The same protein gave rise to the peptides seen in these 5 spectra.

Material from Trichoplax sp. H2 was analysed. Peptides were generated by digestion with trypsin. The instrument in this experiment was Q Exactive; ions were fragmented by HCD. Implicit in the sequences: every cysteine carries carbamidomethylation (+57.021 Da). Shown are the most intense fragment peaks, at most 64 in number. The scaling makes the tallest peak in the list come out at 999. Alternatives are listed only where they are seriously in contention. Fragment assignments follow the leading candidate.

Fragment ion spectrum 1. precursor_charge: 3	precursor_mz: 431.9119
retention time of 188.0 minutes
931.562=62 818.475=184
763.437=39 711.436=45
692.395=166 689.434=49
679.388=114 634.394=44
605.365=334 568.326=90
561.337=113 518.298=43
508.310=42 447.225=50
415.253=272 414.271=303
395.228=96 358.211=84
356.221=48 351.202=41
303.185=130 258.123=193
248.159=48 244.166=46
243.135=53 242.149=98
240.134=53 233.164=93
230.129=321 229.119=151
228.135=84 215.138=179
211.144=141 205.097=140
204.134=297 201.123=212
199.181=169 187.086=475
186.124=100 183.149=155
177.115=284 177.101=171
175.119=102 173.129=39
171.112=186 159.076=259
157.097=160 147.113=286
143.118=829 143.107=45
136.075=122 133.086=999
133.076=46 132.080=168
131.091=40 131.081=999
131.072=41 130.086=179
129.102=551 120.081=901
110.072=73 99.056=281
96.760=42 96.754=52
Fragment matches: {"131.08": "a2", "120.08": "F immonium", "129.10": "y1-H2O", "414.27": "y4", "204.13": "y2", "147.11": "y1", "159.08": "b2", "818.48": "y7", "130.09": "y1-NH3", "561.34": "y5", "186.12": "y2-H2O", "568.33": "y10++", "358.21": "FPL internal", "931.56": "y8", "447.23": "GFLE internal", "689.43": "y6", "518.30": "FLEK internal", "131.09": "y1-NH3 iso1"}
Proposed peptides: {"SAGFLEKFPLGK": 0.99}

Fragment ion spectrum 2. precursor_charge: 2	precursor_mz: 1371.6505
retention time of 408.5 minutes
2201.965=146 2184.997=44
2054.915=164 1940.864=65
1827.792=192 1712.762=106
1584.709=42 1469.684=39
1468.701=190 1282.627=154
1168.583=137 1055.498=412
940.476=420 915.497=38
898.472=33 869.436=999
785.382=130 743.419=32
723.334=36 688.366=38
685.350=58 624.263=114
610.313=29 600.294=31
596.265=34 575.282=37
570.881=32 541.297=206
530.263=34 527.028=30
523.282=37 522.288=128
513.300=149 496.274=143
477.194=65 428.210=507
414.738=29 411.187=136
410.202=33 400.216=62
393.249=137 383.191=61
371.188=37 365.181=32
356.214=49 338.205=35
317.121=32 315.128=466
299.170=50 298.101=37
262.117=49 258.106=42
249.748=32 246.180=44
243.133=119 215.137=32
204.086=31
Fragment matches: {"869.44": "y7", "428.21": "b4", "315.13": "b3", "940.48": "y8", "1055.50": "y9", "541.30": "b5", "1827.79": "y15", "1468.70": "y12", "2054.92": "y17", "1282.63": "y11", "513.30": "a5", "2201.97": "y18", "1168.58": "y10", "393.25": "y3", "411.19": "b4-NH3", "785.38": "b7-NH3", "522.29": "y4", "243.13": "EL internal", "624.26": "PSYEF internal", "1712.76": "y14", "477.19": "PSYE internal", "1940.86": "y16", "400.22": "a4", "685.35": "y5", "262.12": "FN internal", "356.21": "ELI internal", "246.18": "y2", "258.11": "QE internal", "915.50": "b8", "688.37": "b6", "371.19": "QEL internal", "523.28": "b5-H2O", "298.10": "b3-NH3", "723.33": "PSYEFV internal", "338.21": "ELI-H2O internal", "898.47": "b8-NH3", "410.20": "b4-H2O", "215.14": "EL-CO internal"}
Proposed peptides: {"GQELIFNLDEDWNIDAPSYEFVK": 0.99}

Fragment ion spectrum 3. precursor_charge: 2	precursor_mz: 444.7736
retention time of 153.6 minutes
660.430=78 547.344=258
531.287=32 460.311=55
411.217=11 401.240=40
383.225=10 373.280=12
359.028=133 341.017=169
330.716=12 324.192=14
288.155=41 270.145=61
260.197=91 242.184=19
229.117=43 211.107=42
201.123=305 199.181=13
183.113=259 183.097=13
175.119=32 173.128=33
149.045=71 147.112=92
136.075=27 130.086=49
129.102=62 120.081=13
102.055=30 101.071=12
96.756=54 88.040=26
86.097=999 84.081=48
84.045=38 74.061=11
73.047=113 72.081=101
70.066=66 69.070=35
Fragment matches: {"86.10": "L/I immonium", "201.12": "a2", "547.34": "y5", "72.08": "V immonium", "147.11": "y1", "260.20": "y2", "660.43": "y6", "129.10": "y1-H2O", "270.15": "ISS-H2O internal", "460.31": "y4", "130.09": "y1-NH3", "84.08": "K-NH3 immonium", "229.12": "b2", "211.11": "b2-H2O", "288.16": "ISS internal", "401.24": "ISSI internal", "84.05": "E-H2O immonium", "102.06": "a1", "242.18": "y2-H2O", "324.19": "b3-H2O", "373.28": "y3", "330.72": "y6++"}
Proposed peptides: {"EVISSILK": 0.99}

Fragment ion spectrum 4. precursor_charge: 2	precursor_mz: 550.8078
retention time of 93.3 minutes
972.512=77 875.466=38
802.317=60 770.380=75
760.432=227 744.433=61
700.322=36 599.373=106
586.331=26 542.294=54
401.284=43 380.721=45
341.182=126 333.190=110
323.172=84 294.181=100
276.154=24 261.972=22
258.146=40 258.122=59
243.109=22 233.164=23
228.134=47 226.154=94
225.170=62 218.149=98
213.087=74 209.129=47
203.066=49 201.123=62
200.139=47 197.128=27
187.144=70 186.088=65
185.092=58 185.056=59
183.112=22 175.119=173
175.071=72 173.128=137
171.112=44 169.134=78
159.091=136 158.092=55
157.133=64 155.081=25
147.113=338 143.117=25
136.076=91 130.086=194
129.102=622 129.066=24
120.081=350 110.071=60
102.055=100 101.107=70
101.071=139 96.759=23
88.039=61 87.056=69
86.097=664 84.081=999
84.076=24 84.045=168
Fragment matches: {"84.08": "K-NH3 immonium", "86.10": "L/I immonium", "129.10": "y1-H2O", "120.08": "F immonium", "147.11": "y1", "760.43": "y7", "130.09": "y1-NH3", "341.18": "b3", "218.15": "y2", "226.15": "b2", "323.17": "b3-H2O", "972.51": "y9", "770.38": "b7", "101.11": "a1", "87.06": "N immonium", "201.12": "y2-NH3", "88.04": "D immonium", "542.29": "parent-NH3++", "200.14": "y2-H2O", "209.13": "b2-NH3", "380.72": "y7++", "875.47": "y8"}
Proposed peptides: {"KPDPFANLAK": 0.99}

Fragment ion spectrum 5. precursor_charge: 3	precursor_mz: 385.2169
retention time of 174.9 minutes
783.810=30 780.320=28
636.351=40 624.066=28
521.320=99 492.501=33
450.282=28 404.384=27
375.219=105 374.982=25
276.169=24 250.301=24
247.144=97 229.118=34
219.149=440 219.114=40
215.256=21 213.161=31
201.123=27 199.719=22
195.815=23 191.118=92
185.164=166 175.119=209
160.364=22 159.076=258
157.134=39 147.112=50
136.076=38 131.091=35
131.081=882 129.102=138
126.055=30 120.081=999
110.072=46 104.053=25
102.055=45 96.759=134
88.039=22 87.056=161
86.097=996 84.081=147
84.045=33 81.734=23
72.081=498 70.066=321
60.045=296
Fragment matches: {"120.08": "F immonium", "86.10": "L/I immonium", "131.08": "a2", "72.08": "V immonium", "219.15": "FV-CO internal", "60.05": "a1", "159.08": "b2", "175.12": "y1", "185.16": "VL-CO internal", "84.08": "K-NH3 immonium", "375.22": "y6++", "521.32": "y4", "247.14": "FV internal", "191.12": "AF-CO internal", "219.11": "AF internal", "636.35": "y5", "229.12": "LD internal", "213.16": "VL internal", "450.28": "y3", "201.12": "LD-CO internal", "276.17": "FK internal", "88.04": "D immonium"}
Proposed peptides: {"SAFVLDAFKR": 0.99}

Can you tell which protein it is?
Elongation factor 1-gamma (TRIADDRAFT_63207, B3RJK0, Trichoplax adhaerens).

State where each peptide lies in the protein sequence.
SAGFLEKFPLGK (46-57), EVISSILK (148-155), KPDPFANLAK (287-296), SAFVLDAFKR (297-306), GQELIFNLDEDWNIDAPSYEFVK (390-412).

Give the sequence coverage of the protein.
Sequence coverage is 14% (63 of 446 residues).